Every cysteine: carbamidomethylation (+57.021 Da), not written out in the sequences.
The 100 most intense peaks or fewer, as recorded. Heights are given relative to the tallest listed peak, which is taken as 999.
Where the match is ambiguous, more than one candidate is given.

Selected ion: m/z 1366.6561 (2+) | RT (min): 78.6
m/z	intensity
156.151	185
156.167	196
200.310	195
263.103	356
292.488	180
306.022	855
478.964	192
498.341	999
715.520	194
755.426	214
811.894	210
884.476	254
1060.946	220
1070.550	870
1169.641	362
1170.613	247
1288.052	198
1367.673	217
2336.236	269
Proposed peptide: DFVEAPSQM[Oxidation]LENWVWEQEPLLR, 90%
Formula: C124H182N30O38S; Calculated monoisotopic mass: 2731.2952 Da; Precursor mass error: +0.9 ppm; Intensity explained: 48%; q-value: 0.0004; Protein: Thimet oligopeptidase (THOP1, P52888); Residues: 499-520; Taxon: Homo sapiens; Neutral mass: 2731.298 Da; Residues whose order the peaks leave open: D1-F2, V3-W13, Q17-E18, P19-R22
Assignments: b2 = 263.103, y4 = 498.341, y6 = 755.426, y7 = 884.476, y8 = 1070.550, y9 = 1169.641

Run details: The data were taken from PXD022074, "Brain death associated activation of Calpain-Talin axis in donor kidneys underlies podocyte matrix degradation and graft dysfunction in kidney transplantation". Sample organism: Homo sapiens. Sample details: run type: fraction series; material: kidney cortex biopsy, pooled; fraction: gel slice 10. Proteolysis: trypsin. Run on Q Exactive HF.